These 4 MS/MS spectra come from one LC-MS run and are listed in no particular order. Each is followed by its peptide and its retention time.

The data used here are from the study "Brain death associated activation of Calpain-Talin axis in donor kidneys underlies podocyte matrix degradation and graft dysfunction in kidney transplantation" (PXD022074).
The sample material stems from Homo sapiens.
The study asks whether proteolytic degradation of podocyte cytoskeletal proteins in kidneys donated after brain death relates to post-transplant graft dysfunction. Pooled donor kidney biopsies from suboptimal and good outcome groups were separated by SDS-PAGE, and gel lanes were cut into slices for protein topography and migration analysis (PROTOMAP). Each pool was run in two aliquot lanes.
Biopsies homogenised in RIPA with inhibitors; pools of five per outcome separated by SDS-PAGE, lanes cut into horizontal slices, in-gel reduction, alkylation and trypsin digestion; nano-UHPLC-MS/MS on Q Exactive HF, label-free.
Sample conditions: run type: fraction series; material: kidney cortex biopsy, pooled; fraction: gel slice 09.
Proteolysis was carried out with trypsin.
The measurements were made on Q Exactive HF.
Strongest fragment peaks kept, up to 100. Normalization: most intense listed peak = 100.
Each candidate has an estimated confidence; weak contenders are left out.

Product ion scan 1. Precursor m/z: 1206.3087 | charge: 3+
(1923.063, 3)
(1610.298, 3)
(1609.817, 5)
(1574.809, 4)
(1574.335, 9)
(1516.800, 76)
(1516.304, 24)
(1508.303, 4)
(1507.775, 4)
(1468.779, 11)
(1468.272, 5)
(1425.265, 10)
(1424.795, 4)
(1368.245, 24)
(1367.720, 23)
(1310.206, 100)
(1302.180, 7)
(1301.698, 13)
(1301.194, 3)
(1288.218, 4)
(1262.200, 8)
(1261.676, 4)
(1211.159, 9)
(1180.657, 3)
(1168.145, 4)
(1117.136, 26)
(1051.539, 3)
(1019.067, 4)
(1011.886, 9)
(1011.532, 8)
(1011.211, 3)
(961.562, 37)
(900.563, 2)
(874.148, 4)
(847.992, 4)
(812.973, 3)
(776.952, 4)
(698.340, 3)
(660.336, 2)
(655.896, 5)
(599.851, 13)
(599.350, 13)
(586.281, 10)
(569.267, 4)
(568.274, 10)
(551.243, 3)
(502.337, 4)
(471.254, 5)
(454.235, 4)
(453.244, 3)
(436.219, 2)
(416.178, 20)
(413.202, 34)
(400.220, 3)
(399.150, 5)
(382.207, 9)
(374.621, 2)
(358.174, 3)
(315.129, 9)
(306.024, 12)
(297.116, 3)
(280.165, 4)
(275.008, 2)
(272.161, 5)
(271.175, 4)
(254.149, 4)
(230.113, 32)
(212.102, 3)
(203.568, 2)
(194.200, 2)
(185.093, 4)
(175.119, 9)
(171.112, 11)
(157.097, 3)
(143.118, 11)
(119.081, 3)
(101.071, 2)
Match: GLTQADPSLDPTSTPVDNLAAEILPAELRETLLR
Reliability: 99%
What each peak is: 101.071 is immonium Q, 143.118 is a2, 157.097 is int PS-CO, 171.112 is b2, 175.119 is y1, 185.093 is int PS, 212.102 is int TQ-H2O, 230.113 is int TQ, 254.149 is b3-H2O, 271.175 is y2-NH3, 272.161 is b3, 315.129 is int QAD, 382.207 is b4-H2O, 400.220 is b4, 413.202 is int DPSL, 416.178 is int TQAD, 453.244 is b5-H2O, 454.235 is b5-NH3, 471.254 is b5, 502.337 is y4, 568.274 is b6-H2O, 569.267 is b6-NH3, 586.281 is b6, 599.350 is y10^2+, 599.851 is y10^2+ M+1, 655.896 is y11^2+, 776.952 is y13^2+, 847.992 is y15^2+, 900.563 is y7, 961.562 is y17^2+, 1019.067 is y18^2+, 1117.136 is y20^2+, 1180.657 is y10-NH3, 1211.159 is y22^2+, 1261.676 is y23^2+, 1301.194 is y24-H2O^2+, 1301.698 is y24-NH3^2+, 1310.206 is y24^2+, 1367.720 is y25^2+, 1516.304 is y28^2+, 1516.800 is y28^2+ M+1
Elution time: 78.8 minutes

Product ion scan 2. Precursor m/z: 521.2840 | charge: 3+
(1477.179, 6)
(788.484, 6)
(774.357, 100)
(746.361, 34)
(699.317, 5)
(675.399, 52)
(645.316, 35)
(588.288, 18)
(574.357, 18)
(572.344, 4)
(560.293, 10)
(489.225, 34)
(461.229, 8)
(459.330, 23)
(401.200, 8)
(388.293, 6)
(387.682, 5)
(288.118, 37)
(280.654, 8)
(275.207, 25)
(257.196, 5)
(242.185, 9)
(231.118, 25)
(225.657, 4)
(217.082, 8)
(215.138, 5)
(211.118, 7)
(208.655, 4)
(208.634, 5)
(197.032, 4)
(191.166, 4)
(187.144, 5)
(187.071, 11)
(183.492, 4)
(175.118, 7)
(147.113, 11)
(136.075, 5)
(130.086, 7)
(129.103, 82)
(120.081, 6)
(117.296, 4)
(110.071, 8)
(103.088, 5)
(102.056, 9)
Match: ARC(+57.02)TVGEITDALKK
Reliability: 99%
What each peak is: 102.056 is immonium E, 129.103 is y1-H2O, 130.086 is y1-NH3, 147.113 is y1, 187.071 is int GE, 187.144 is int IT-CO, 211.118 is b2-NH3, 215.138 is int IT, 217.082 is int TD, 242.185 is int LK, 257.196 is y2-H2O, 275.207 is y2, 288.118 is int TDA, 387.682 is b7^2+, 388.293 is y3, 401.200 is int GEIT, 459.330 is y4, 461.229 is a4, 489.225 is b4, 560.293 is a5, 574.357 is y5, 588.288 is b5, 645.316 is b6, 675.399 is y6, 746.361 is a7, 774.357 is b7, 788.484 is y7
Elution time: 38.4 minutes

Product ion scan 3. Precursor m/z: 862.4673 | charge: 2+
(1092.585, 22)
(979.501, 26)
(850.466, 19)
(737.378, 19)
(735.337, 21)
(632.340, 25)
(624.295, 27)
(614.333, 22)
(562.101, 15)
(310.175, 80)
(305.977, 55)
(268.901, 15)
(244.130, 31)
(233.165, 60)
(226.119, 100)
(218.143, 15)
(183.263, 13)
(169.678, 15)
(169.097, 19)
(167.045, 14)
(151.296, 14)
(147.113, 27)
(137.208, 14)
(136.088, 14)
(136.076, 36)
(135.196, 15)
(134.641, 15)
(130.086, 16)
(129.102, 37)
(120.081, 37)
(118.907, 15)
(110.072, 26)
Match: FIDKQLELLAQDYK
Reliability: 99%
What each peak is: 120.081 is immonium F, 129.102 is y1-H2O, 130.086 is y1-NH3, 136.076 is immonium Y, 147.113 is y1, 233.165 is a2, 244.130 is int DK, 310.175 is y2, 614.333 is b5-H2O, 624.295 is y5, 632.340 is b5, 737.378 is y6, 850.466 is y7, 979.501 is y8, 1092.585 is y9
Elution time: 57.4 minutes

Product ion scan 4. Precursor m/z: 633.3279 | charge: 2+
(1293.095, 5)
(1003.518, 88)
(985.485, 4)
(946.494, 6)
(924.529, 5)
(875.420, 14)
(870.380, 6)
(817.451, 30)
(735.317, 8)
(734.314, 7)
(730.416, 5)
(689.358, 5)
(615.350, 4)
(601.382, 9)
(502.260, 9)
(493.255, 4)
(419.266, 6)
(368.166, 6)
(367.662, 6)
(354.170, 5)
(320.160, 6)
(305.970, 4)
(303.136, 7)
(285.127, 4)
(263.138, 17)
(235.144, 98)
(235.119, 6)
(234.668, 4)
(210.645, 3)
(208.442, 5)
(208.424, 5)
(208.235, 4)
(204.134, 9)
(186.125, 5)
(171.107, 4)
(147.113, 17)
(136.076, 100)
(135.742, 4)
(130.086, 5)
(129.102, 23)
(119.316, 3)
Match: YVGESEANIRK
Reliability: 99%
What each peak is: 129.102 is y1-H2O, 130.086 is y1-NH3, 136.076 is immonium Y, 147.113 is y1, 235.144 is a2, 263.138 is b2, 320.160 is b3, 493.255 is y9-H2O^2+, 502.260 is y9^2+, 601.382 is y5, 730.416 is y6, 817.451 is y7, 946.494 is y8, 1003.518 is y9
Elution time: 26.3 minutes